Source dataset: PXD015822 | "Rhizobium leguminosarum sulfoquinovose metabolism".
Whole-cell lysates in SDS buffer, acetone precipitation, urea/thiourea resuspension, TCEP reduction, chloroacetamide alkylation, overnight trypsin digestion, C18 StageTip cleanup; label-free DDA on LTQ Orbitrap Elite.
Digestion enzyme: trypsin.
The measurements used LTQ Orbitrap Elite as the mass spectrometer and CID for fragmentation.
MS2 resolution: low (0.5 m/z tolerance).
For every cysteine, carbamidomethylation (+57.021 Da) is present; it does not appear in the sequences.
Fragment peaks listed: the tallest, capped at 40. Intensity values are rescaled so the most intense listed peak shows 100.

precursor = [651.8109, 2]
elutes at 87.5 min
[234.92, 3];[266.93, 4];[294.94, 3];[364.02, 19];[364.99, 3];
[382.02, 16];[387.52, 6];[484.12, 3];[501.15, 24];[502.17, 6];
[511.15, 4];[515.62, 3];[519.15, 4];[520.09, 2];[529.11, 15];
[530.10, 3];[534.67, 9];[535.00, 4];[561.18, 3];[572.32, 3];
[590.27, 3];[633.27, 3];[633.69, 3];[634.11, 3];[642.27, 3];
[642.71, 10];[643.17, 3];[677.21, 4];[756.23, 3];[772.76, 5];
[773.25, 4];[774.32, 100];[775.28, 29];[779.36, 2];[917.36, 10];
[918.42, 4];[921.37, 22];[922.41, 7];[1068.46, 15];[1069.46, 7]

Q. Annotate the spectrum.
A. y2 +LY (294.94); y5 +GTH (590.27); y6 +S (677.21); y7 +P (774.32); y7(2+) (387.52); y8 +F (921.37); y9 +F (1068.46); y9(2+) (534.67); b2 +FS (234.92); b3 +F (382.02); b4 +F (529.11); y5-H2O (572.32); y7-H2O (756.23); b3-H2O (364.02); b4-H2O (511.15); a4 (501.15); parent-H2O(2+) (642.71); b3-H2O iso1 (364.99); b4 iso1 (530.10); y7 iso1 (775.28); y8 iso1 (922.41); y9 iso1 (1069.46)

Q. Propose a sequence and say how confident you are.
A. FSFFPSGTHLY (0.99)